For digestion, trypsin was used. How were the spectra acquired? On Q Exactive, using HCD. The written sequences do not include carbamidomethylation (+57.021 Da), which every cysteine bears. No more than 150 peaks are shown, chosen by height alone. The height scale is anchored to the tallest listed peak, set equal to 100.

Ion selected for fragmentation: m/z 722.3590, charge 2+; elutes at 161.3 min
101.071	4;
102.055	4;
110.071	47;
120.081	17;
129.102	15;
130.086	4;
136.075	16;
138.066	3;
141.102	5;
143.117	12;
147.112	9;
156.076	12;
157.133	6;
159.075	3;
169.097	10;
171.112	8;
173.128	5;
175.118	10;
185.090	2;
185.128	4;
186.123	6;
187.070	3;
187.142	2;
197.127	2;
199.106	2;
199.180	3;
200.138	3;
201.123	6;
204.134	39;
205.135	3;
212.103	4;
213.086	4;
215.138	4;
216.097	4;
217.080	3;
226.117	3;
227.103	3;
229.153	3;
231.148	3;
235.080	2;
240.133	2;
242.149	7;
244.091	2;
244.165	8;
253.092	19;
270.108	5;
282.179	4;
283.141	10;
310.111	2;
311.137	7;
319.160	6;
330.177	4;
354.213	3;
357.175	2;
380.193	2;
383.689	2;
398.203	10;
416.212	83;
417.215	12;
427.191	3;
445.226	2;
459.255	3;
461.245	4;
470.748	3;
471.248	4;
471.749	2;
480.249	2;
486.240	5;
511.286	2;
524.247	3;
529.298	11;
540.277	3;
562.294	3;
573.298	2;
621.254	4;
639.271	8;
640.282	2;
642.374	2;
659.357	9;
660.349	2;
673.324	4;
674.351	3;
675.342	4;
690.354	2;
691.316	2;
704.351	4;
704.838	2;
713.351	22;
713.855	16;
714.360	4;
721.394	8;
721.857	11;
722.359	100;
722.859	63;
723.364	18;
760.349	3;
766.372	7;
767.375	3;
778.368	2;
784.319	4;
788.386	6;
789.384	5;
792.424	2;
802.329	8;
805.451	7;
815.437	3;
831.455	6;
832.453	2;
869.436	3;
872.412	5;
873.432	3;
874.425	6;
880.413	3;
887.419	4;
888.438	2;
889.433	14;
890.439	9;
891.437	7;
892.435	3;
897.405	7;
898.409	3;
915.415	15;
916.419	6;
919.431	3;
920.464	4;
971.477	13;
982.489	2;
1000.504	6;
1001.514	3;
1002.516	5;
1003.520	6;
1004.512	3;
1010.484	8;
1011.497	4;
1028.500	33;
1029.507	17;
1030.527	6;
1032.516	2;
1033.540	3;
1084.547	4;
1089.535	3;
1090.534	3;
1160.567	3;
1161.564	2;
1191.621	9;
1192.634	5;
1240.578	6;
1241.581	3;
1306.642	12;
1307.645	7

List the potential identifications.
HN[+0.9840]GTLDYLLPDGK
Estimated confidence: firm
Runners-up: none

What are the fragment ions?
* 110.071 = Imm-H
* 129.102 = y1-H2O
* 130.086 = y1-NH3
* 136.075 = Imm-Y
* 147.112 = y1
* 159.075 = internal GT
* 185.090 = internal PD-CO
* 186.123 = y2-H2O
* 187.142 = internal TL-CO
* 197.127 = internal TL-H2O
* 204.134 = y2
* 205.135 = y2 isotope
* 213.086 = internal PD
* 215.138 = internal TL
* 235.080 = b2-H2O
* 253.092 = b2
* 270.108 = internal PDG
* 310.111 = b3
* 311.137 = b6-H2O^2+
* 319.160 = y3
* 398.203 = y4-H2O
* 416.212 = y4
* 417.215 = y4 isotope
* 511.286 = y5-H2O
* 524.247 = b5
* 529.298 = y5
* 621.254 = b6-H2O
* 639.271 = b6
* 642.374 = y6
* 713.351 = parent-H2O^2+
* 713.855 = parent-H2O^2+ isotope
* 714.360 = parent-H2O^2+ 2nd isotope
* 722.359 = parent^2+
* 722.859 = parent^2+ isotope
* 723.364 = parent^2+ 2nd isotope
* 784.319 = b7-H2O
* 802.329 = b7
* 805.451 = y7
* 887.419 = a8
* 897.405 = b8-H2O
* 898.409 = b8-H2O isotope
* 915.415 = b8
* 916.419 = b8 isotope
* 920.464 = y8
* 1000.504 = a9
* 1001.514 = a9 isotope
* 1010.484 = b9-H2O
* 1028.500 = b9
* 1029.507 = b9 isotope
* 1033.540 = y9
* 1191.621 = y11
* 1192.634 = y11 isotope
* 1240.578 = b11
* 1241.581 = b11 isotope
* 1306.642 = y12
* 1307.645 = y12 isotope

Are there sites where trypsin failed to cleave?
None present.

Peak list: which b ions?
b2, b3, b5, b6, b7, b8, b9 and b11.

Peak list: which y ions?
y1, y2, y3, y4, y5, y6, y7, y8, y9, y11 and y12.

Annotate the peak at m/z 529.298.
m/z 529.298 represents y5, namely the last 5 residues (LPDGK), charge 1+.